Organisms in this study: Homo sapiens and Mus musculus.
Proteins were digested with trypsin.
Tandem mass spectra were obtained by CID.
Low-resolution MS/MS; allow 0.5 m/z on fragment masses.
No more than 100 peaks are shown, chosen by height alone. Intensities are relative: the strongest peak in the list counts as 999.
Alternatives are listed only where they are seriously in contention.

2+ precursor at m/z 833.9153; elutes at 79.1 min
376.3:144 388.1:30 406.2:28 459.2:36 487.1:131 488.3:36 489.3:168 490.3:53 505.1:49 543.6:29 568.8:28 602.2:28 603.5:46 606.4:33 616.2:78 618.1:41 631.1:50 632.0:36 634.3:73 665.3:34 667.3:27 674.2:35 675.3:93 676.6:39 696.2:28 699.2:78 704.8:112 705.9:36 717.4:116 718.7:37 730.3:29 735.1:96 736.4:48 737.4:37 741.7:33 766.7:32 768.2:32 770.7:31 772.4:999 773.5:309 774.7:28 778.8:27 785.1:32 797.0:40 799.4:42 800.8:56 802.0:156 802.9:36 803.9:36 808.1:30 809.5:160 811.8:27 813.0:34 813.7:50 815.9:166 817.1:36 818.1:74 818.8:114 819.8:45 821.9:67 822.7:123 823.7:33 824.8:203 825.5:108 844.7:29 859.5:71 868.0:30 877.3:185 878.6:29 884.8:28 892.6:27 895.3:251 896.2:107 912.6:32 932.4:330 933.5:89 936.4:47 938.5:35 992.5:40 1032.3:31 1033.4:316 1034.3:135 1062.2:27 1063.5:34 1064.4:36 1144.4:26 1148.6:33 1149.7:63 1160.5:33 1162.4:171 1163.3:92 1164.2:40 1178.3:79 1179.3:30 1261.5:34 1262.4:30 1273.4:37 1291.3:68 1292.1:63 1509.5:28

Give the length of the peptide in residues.
Length: 12 residues.

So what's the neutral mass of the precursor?
1665.816 Da, where the mass equals 2 times (m/z − 1.00728).

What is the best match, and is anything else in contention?
1) EEFVETC(cam)PGELK(tmt) (almost certain)

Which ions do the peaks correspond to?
[(376.3, "y1"), (388.1, "b3-H2O"), (406.2, "b3"), (487.1, "b4-H2O"), (488.3, "b4-H2O isotope"), (489.3, "y2"), (490.3, "y2 isotope"), (505.1, "b4"), (616.2, "b5-H2O"), (634.3, "b5"), (675.3, "y4"), (704.8, "y10 2+"), (772.4, "y5"), (773.5, "y5 isotope"), (824.8, "prec-H2O 2+"), (877.3, "b7-H2O"), (895.3, "b7"), (896.2, "b7 isotope"), (932.4, "y6"), (933.5, "y6 isotope"), (1033.4, "y7"), (1034.3, "y7 isotope"), (1144.4, "y8-H2O"), (1162.4, "y8"), (1163.3, "y8 isotope"), (1261.5, "y9"), (1262.4, "y9 isotope"), (1273.4, "b11-H2O")]

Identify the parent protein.
Microtubule-associated protein 2 (Map2, P20357, Mus musculus), residues 1273 to 1284.

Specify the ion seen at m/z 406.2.
m/z 406.2 is identified as b3, representing the first 3 residues (EEF), charge 1+.